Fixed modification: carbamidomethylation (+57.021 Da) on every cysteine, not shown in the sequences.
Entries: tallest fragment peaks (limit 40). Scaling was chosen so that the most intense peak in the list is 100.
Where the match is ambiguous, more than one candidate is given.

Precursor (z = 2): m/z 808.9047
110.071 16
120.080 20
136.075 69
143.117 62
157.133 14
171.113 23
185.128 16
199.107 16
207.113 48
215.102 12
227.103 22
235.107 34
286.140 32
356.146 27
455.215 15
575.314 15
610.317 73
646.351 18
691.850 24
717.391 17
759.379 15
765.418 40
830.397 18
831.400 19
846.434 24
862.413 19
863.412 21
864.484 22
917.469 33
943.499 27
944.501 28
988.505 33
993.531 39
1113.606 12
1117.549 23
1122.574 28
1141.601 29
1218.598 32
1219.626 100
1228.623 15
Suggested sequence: VDALTEAAEAAATAAGGK
Conf.: 0.90
Other contenders: none
Elemental formula: C67H113N19O27 | Monoisotopic mass: 1615.8053 Da | Intensity explained: 22% | Bond coverage: 11 of 17 | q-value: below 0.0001 | Protein: Nucleolar protein 5, putative (TGME49_205510, S8F8S4) | Position in protein: 376-393 | Protein's organism: Toxoplasma gondii | Precursor neutral mass: 1615.795 Da | Order not fixed by the main ion series: A12-K18
Assigned peaks:
m/z 215.102: b2
m/z 286.140: b3
m/z 575.314: y7
m/z 646.351: y8
m/z 717.391: y9
m/z 759.379: y17(2+)
m/z 846.434: y10
m/z 917.469: y11
m/z 988.505: y12
m/z 1117.549: y13
m/z 1218.598: y14

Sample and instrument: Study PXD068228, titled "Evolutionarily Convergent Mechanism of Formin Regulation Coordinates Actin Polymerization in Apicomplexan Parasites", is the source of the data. The sample was taken from Toxoplasma gondii ME49. Sample details: strain: ME49; extract: in-gel tryptic digest. Enzymatic digestion was performed using trypsin. Measured on Orbitrap Eclipse.